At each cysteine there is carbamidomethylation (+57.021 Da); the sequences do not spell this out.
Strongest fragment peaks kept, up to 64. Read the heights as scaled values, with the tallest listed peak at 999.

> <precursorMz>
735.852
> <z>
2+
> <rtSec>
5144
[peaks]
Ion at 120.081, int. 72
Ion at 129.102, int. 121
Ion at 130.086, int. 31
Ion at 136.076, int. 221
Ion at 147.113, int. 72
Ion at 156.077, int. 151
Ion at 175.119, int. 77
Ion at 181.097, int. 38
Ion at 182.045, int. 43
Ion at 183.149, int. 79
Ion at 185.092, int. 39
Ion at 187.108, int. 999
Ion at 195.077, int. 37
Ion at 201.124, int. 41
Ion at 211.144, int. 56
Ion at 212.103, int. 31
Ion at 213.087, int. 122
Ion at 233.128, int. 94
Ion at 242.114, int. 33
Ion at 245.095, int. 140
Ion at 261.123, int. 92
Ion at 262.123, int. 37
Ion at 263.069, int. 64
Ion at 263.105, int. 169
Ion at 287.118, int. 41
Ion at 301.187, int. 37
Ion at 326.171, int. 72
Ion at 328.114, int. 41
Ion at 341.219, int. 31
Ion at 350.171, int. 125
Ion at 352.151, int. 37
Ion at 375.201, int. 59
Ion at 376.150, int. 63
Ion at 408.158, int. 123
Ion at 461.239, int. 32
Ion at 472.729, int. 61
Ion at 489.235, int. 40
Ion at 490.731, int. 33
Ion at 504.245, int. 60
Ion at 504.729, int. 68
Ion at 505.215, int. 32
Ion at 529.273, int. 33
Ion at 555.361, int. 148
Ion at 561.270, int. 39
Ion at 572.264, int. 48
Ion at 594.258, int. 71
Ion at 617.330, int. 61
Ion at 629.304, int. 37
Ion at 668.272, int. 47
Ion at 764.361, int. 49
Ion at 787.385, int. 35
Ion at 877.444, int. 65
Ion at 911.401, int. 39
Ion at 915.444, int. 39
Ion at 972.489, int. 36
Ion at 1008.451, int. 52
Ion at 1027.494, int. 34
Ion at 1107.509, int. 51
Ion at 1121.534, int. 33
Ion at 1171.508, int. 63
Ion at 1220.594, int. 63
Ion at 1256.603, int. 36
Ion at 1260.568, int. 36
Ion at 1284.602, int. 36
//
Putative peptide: LPDYKPYPM[Oxidation]YPA, probability 98%
Modifications: oxidation on M9
Theoretical neutral mass: 1469.6901 Da
Backbone bonds with an ion: 7 of 11
From protein: Cyclin-dependent kinase 5 (CDK5, Q00535)
Residues: 233-244
Taxon: Homo sapiens
Termini: one end was not made by the enzyme
Order taken from the database: L1-P2, P6-Y7, P8-M9, P11-A12
Ions assigned: {"187.108": "y2", "350.171": "y3", "594.258": "y5", "1260.568": "y10", "211.144": "b2", "326.171": "b3", "489.235": "b4", "617.330": "b5", "877.444": "b7", "1121.534": "b9", "561.270": "b9^2", "1284.602": "b10", "1220.594": "b10-CH4SO", "183.149": "a2", "461.239": "a4", "1256.603": "a10", "376.150": "internal PDY", "408.158": "internal YPM[Oxidation]", "504.245": "internal PDYK", "505.215": "internal PYPM[Oxidation]", "668.272": "internal PYPM[Oxidation]Y", "764.361": "internal PDYKPY", "136.076": "Y immonium"}

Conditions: The sample analysed here came from Homo sapiens. Recorded for this sample: strain: MOLM-14; material: cells; genotype: NRAS G12C; extract: multiplexed kinase inhibitor bead enrichment. Digestion was done with trypsin. Fragmentation: HCD; instrument: Q Exactive HF.